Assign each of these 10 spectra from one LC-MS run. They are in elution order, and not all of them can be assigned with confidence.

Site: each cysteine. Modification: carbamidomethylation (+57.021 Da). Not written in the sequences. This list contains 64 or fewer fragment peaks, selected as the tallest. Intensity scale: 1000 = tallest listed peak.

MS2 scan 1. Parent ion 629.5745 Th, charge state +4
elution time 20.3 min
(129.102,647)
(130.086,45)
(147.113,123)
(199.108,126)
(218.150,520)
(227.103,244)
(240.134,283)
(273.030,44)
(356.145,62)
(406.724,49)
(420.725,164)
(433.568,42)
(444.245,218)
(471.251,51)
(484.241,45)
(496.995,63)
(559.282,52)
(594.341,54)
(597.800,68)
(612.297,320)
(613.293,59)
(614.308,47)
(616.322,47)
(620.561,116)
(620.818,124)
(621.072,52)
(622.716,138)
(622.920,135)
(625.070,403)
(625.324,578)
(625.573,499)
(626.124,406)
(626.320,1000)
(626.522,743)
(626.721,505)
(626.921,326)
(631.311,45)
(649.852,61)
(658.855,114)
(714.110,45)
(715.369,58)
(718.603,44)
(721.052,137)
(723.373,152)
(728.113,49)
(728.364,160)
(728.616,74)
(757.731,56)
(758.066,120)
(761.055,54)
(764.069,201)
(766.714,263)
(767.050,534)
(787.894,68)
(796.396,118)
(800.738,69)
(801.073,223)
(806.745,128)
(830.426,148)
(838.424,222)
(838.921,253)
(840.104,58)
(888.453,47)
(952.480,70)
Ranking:
1. PEEKKEVTEEEKTKEEKPEAK - 0.99
Matched peaks: y1-H2O at 129.10; y1-NH3 at 130.09; y1 at 147.11; a2 at 199.11; y2 at 218.15; b2 at 227.10; b3 at 356.15; b7++ at 420.73; y4 at 444.25; b8++ at 471.25; b4 at 484.24; y14+++ at 559.28; y10++ at 594.34; prec-H2O++++ at 625.07; prec-NH3++++ at 625.32; prec-NH3++++ iso1 at 625.57; y11-H2O++ at 649.85; y11++ at 658.86; y12++ at 723.37; b19+++ at 766.71; b19+++ iso1 at 767.05; y13++ at 787.89; y20+++ at 806.75; y7 at 830.43; y14++ at 838.42; y14++ iso1 at 838.92; y16++ at 952.48

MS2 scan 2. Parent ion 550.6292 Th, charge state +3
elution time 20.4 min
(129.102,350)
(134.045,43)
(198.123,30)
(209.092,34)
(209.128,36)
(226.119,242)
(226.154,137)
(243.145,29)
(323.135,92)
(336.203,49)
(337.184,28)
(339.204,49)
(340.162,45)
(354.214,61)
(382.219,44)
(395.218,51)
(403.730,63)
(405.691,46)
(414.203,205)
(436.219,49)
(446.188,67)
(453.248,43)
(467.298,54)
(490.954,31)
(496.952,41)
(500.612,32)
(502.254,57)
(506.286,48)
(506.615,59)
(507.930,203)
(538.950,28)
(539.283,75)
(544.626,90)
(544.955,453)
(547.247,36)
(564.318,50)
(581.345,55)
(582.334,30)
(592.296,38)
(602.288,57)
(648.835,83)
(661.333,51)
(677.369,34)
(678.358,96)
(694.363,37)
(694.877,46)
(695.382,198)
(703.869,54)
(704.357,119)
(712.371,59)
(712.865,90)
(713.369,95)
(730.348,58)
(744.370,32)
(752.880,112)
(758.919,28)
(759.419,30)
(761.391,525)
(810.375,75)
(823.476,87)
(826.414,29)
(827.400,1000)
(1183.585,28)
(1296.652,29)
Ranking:
1. KPQLNNKPQRPSQN[Deamidated] - 0.98
Matched peaks: y1 at 134.05; internal PQ-CO at 198.12; b2-NH3 at 209.13; internal PQ at 226.12; b2 at 226.15; internal NK at 243.15; b3-H2O at 336.20; b3-NH3 at 337.18; internal PQL at 339.20; b3 at 354.21; internal PQR at 382.22; b7-NH3++ at 403.73; y7-NH3++ at 405.69; y7++ at 414.20; y4 at 446.19; internal PQLN at 453.25; b4 at 467.30; y13+++ at 507.93; prec-H2O+++ at 544.63; prec-NH3+++ at 544.96; b5-NH3 at 564.32; b5 at 581.35; y10++ at 592.30; y5 at 602.29; y11++ at 648.84; b6-H2O at 677.37; b6-NH3 at 678.36; internal PQRPSQ at 694.36; b6 at 695.38; y12-NH3++ at 704.36; y12++ at 712.87; y12++ iso1 at 713.37; y6 at 730.35; y13-NH3++ at 752.88; b13++ at 758.92; b13++ iso1 at 759.42; y13++ at 761.39; y7-NH3 at 810.38; b7 at 823.48; y7 at 827.40; y10 at 1183.59; y11 at 1296.65

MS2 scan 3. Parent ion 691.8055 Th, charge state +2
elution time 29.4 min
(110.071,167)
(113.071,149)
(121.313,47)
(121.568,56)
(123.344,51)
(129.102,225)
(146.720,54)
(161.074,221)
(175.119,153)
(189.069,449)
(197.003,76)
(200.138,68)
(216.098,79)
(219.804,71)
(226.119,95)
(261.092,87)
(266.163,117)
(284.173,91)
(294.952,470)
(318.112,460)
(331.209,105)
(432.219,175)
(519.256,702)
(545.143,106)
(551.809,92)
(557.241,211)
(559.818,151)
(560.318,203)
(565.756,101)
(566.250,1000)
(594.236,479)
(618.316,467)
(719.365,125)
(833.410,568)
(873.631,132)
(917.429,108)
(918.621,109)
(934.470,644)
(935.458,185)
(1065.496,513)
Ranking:
1. GMEMTNTVSQER - 0.99
Matched peaks: a2 at 161.07; y1 at 175.12; b2 at 189.07; internal TN at 216.10; internal ME at 261.09; b3 at 318.11; y3 at 432.22; y4 at 519.26; y5 at 618.32; y6 at 719.37; y7 at 833.41; y8-NH3 at 917.43; y9 at 1065.50

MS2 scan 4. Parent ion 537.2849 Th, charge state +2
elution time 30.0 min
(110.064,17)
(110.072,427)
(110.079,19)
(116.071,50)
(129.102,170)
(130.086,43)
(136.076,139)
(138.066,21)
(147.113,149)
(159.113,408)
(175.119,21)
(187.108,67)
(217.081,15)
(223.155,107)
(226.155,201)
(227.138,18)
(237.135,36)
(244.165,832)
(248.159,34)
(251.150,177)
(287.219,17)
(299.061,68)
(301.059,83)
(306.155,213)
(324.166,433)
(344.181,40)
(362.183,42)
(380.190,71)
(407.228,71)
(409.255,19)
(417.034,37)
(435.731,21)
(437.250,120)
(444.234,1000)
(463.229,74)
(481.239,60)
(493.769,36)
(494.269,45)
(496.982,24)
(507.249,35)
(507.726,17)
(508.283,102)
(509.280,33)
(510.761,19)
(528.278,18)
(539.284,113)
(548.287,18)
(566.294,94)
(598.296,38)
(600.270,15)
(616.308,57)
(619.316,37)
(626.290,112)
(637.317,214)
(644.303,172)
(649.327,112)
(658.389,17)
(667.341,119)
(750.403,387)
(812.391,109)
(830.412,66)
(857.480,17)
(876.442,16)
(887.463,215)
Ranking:
1. SVHLETYPK - 0.99
Matched peaks: immonium H at 110.07; y1-H2O at 129.10; y1-NH3 at 130.09; immonium Y at 136.08; y1 at 147.11; a2 at 159.11; b2 at 187.11; internal HL-CO at 223.16; y2-H2O at 226.16; y2-NH3 at 227.14; internal VH at 237.14; y2 at 244.17; internal HL at 251.15; b3-H2O at 306.16; b3 at 324.17; internal LET at 344.18; internal HLE-H2O at 362.18; internal HLE at 380.19; y3 at 407.23; a4 at 409.26; b4 at 437.25; y7++ at 444.23; internal HLET at 481.24; y8++ at 493.77; prec-H2O++ at 528.28; b5-H2O at 548.29; b5 at 566.29; y5 at 637.32; b6-H2O at 649.33; b6 at 667.34; y6 at 750.40; b7-H2O at 812.39; y7 at 887.46

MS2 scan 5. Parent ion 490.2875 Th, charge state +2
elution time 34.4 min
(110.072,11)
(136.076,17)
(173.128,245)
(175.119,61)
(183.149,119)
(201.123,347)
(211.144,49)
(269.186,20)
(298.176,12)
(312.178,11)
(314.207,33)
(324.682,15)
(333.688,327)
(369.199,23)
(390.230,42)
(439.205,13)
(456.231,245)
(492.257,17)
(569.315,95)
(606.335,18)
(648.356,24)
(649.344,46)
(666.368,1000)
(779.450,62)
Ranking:
1. SLIPISGHR - 0.99
Matched peaks: immonium H at 110.07; a2 at 173.13; y1 at 175.12; internal IP-CO at 183.15; b2 at 201.12; internal IP at 211.14; internal PIS at 298.18; y2 at 312.18; b3 at 314.21; y6-H2O++ at 324.68; y6++ at 333.69; y3 at 369.20; y7++ at 390.23; y4-NH3 at 439.21; y4 at 456.23; internal PISGH at 492.26; y5 at 569.32; y6-H2O at 648.36; y6-NH3 at 649.34; y6 at 666.37; y7 at 779.45

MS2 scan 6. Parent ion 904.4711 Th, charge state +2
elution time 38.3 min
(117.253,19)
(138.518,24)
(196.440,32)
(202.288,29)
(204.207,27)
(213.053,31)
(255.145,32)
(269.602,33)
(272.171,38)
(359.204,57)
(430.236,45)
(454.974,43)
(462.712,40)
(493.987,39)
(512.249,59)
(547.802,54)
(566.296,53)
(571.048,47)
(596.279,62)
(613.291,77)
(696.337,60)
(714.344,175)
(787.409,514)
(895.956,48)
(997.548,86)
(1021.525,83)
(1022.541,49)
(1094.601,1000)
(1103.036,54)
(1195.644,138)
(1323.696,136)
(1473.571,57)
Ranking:
1. TPASQQTPPLPPYASPR - 0.99
Matched peaks: y2-NH3 at 255.15; y2 at 272.17; y3 at 359.20; y4 at 430.24; internal PASQQ at 512.25; y10++ at 547.80; b6-NH3 at 596.28; b6 at 613.29; b7-H2O at 696.34; b7 at 714.34; y7 at 787.41; prec-NH3++ at 895.96; y9 at 997.55; b10 at 1021.53; y10 at 1094.60; y11 at 1195.64; y12 at 1323.70

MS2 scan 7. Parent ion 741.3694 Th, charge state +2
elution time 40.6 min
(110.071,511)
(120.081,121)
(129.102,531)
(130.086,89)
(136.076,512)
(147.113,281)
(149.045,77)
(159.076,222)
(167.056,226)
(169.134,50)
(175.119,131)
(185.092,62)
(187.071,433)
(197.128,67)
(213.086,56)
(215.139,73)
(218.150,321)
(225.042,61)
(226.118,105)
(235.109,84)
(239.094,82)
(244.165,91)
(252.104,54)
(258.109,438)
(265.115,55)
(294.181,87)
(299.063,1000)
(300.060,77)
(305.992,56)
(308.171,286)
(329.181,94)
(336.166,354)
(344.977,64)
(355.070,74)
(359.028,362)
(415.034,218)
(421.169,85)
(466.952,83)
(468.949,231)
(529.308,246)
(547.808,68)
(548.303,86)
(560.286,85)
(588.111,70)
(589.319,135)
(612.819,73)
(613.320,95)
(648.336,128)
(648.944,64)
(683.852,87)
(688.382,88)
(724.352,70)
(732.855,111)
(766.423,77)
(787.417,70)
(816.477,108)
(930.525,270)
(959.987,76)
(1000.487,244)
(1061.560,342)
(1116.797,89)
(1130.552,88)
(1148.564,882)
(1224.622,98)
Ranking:
1. DAAYMNKVELQ[Deamidated]AK - 0.99
Matched peaks: y1-H2O at 129.10; y1-NH3 at 130.09; immonium Y at 136.08; y1 at 147.11; a2 at 159.08; b2 at 187.07; y2 at 218.15; b3 at 258.11; y3-H2O at 329.18; b4 at 421.17; y5 at 589.32; y10++ at 612.82; y10++ iso1 at 613.32; y11++ at 648.34; y12++ at 683.85; y6 at 688.38; prec-NH3++ at 732.86; y7 at 816.48; y8 at 930.53; y9 at 1061.56; y10 at 1224.62

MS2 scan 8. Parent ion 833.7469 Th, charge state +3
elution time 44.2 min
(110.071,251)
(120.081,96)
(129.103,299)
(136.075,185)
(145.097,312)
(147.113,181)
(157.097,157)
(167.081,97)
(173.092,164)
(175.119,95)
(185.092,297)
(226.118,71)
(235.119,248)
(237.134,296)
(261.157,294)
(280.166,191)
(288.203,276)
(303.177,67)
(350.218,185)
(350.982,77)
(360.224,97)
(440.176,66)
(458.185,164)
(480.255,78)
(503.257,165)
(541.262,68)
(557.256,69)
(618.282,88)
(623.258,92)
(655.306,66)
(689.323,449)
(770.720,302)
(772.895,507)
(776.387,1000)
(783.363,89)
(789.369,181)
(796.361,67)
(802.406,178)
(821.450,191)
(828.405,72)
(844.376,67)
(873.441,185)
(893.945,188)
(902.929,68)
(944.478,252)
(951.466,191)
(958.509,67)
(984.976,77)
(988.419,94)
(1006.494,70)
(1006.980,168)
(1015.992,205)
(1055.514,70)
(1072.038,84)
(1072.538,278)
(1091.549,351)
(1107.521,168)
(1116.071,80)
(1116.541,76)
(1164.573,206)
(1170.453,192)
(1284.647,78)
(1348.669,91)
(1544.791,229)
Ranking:
1. TAPSLQN[Deamidated]NQPVEFNHAINYVNK - 0.75
2. TAPSLQNN[Deamidated]QPVEFNHAINYVNK - 0.10
3. TAPSLQNNQ[Deamidated]PVEFNHAINYVNK - 0.05
4. TAPSLQ[Deamidated]NNQPVEFNHAINYVNK - 0.05
Same sequence; the site is what is uncertain.
Matched peaks (first sequence): immonium H at 110.07; immonium F at 120.08; y1-H2O at 129.10; immonium Y at 136.08; a2 at 145.10; y1 at 147.11; b2 at 173.09; y2 at 261.16; y3 at 360.22; internal PSLQN[Deamidated] at 541.26; internal PSLQN[Deamidated]N at 655.31; y13++ at 772.90; y20+++ at 776.39; y7 at 821.45; y14-NH3++ at 828.41; y15++ at 893.95; y16++ at 951.47; y8 at 958.51; y17-H2O++ at 1006.49; y17-NH3++ at 1006.98; y9-NH3 at 1055.51; y18++ at 1072.04; y9 at 1072.54; y11 at 1348.67; y13 at 1544.79

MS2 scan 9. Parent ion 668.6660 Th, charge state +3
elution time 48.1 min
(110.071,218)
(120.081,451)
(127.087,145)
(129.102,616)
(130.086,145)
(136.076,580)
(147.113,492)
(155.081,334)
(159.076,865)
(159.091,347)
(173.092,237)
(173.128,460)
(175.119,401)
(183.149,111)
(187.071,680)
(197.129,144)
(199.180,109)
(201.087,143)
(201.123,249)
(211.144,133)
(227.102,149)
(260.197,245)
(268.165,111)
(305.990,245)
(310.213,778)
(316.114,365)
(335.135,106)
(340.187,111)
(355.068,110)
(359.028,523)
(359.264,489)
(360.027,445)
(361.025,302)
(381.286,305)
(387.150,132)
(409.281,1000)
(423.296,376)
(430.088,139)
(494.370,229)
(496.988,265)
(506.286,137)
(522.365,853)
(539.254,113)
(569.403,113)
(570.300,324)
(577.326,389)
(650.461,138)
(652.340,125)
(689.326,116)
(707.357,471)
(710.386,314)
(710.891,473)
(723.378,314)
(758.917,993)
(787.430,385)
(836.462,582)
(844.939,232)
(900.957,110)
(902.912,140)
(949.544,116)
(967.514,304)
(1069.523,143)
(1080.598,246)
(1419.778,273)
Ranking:
1. DAEDGPPELLFIHGGHTAK - 0.99
Matched peaks: immonium H at 110.07; immonium F at 120.08; y1-H2O at 129.10; y1-NH3 at 130.09; y1 at 147.11; a2 at 159.08; b2 at 187.07; y2-NH3 at 201.12; b3 at 316.11; internal PEL at 340.19; y6 at 570.30; y7 at 707.36; y13++ at 710.39; y13++ iso1 at 710.89; y14++ at 758.92; y15++ at 787.43; y16++ at 844.94; y17-NH3++ at 900.96; y9 at 967.51; y10 at 1080.60; y13 at 1419.78

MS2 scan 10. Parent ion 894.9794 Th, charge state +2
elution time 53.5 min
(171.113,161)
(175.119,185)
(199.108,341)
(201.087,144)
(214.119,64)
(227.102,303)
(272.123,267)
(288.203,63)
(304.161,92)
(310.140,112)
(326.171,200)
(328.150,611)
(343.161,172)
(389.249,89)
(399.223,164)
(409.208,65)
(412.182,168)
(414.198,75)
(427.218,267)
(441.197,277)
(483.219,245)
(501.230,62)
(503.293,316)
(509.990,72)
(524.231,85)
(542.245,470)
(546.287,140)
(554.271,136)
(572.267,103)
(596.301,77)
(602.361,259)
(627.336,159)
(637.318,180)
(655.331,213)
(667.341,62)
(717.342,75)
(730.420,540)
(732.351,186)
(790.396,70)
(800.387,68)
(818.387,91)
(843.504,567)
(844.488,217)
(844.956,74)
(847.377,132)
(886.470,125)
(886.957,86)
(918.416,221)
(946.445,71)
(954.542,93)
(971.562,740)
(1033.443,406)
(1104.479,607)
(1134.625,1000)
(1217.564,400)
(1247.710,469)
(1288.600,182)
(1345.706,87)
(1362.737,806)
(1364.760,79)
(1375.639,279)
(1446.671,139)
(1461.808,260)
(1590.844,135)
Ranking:
1. TPEVDLYQLQVNTLR - 0.99
Matched peaks: a2 at 171.11; y1 at 175.12; b2 at 199.11; internal VN at 214.12; internal PE at 227.10; y2 at 288.20; b3-H2O at 310.14; internal PEV at 326.17; b3 at 328.15; y3 at 389.25; a4 at 399.22; b4-H2O at 409.21; b4 at 427.22; internal PEVD at 441.20; y4 at 503.29; b5-H2O at 524.23; b5 at 542.25; y5 at 602.36; a6 at 627.34; b6-H2O at 637.32; b6 at 655.33; internal PEVDLY at 717.34; y6 at 730.42; a7 at 790.40; b7-H2O at 800.39; b7 at 818.39; y7 at 843.50; prec-NH3++ at 886.47; b8 at 946.45; y8-NH3 at 954.54; y8 at 971.56; y9 at 1134.63; y10 at 1247.71; y11-NH3 at 1345.71; y11 at 1362.74; y12 at 1461.81; y13 at 1590.84

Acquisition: The sample originates from Homo sapiens. Peptides were fragmented with HCD.